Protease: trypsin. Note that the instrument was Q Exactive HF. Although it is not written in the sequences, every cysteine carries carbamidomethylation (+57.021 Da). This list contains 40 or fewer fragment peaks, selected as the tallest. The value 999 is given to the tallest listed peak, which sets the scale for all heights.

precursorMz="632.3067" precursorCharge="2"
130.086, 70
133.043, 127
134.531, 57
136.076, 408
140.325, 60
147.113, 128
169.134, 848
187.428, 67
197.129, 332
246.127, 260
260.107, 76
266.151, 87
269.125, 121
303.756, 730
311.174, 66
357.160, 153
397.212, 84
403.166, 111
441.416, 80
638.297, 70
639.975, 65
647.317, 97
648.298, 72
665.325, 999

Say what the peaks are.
{"y1+": 147.113, "y3+": 397.212, "y6+": 665.325, "b2+": 197.129, "b3+": 357.160, "y1-NH3+": 130.086, "y6-H2O+": 647.317, "y6-NH3+": 648.298, "a2+": 169.134, "int(VC)": 260.107, "int(PGN)": 269.125, "int(CLE)": 403.166, "imm C(cam)": 133.043, "imm Y": 136.076}

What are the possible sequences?
1. PVCLEPGNSYK (almost certain)

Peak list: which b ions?
b2 and b3.